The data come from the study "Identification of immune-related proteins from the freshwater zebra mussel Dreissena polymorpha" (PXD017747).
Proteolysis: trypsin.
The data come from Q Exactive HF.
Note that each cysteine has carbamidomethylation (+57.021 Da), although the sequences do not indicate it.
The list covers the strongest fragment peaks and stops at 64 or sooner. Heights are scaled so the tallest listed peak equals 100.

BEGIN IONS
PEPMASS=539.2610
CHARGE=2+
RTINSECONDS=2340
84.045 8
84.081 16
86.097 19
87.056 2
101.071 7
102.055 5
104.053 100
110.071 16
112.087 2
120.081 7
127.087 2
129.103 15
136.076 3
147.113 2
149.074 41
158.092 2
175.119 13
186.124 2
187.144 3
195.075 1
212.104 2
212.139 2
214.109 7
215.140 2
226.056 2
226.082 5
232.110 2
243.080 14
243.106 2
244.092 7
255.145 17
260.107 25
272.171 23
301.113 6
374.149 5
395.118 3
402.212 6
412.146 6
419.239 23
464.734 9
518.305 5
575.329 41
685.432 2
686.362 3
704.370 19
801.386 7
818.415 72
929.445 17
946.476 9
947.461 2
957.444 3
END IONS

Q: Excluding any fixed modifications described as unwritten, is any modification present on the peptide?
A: No.

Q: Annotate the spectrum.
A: {"Imm-E-H2O": 84.045, "Imm-N": 87.056, "Imm-Q": 101.071, "Imm-E": 102.055, "Imm-M": 104.053, "Imm-R-NH3": 112.087, "Imm-F": 120.081, "y1-NH3": 158.092, "y1": 175.119, "internal NE-H2O": 226.082, "a2": 232.110, "b2-NH3": 243.080, "internal QN": 243.106, "internal NE": 244.092, "y2-NH3": 255.145, "b2": 260.107, "y2": 272.171, "internal NEG": 301.113, "b3": 374.149, "y3-NH3": 402.212, "y3": 419.239, "y8-H2O^2": 464.734, "y4": 518.305, "y5": 575.329, "y6-H2O": 686.362, "y6": 704.370, "y7-NH3": 801.386, "y7": 818.415, "y8-NH3": 929.445, "y8": 946.476}

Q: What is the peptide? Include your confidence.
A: MQNEGVFPR, firm

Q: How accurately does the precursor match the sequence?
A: Computed m/z 539.2609, giving +0.1 ppm error.

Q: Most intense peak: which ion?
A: For m/z 104.053, the assignment is Imm-M: the immonium ion of methionine.